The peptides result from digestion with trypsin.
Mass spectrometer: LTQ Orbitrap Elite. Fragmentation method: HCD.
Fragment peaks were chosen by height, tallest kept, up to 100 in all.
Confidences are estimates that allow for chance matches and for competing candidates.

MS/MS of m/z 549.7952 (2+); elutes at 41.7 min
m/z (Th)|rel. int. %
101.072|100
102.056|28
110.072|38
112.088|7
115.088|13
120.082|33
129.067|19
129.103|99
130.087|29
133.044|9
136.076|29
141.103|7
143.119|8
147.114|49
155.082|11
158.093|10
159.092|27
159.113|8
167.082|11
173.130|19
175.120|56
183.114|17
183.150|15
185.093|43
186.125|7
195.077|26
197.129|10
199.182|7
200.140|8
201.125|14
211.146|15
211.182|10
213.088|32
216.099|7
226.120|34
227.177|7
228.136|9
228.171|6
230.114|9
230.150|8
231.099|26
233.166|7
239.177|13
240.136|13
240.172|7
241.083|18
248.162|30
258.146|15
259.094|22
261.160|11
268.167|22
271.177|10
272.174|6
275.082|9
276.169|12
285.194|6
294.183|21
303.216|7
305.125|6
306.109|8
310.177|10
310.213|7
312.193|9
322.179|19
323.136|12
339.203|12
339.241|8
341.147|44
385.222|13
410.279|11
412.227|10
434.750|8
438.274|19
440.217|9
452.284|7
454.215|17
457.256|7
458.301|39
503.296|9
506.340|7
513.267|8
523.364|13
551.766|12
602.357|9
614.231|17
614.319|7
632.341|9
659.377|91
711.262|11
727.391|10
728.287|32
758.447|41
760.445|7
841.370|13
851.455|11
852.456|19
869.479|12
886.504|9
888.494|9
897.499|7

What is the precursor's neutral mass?
In daltons, 1097.576, from (m/z − 1.00728) × 2.

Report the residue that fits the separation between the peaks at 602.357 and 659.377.
A gap of 57.020 fits glycine (G), residue mass 57.021.

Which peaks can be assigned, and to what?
{"y1": 147.114, "y2": 248.162, "y4": 458.301, "y6": 602.357, "y7": 659.377, "y8": 758.447, "y9": 886.504, "b2": 213.088, "b3": 341.147, "b4": 440.217, "y1-18": 129.103, "y1-17": 130.087, "y2-18": 230.150, "y9-17": 869.479, "y9-18(2+)": 434.750, "b2-18": 195.077, "b3-18": 323.136, "a2": 185.093, "int. PLT-18": 294.183, "int. PLT": 312.193, "Q immonium": 101.072}

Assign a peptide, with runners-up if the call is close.
DPQVGGSPLTK
Assignment confidence: 99%

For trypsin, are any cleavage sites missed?
No missed sites.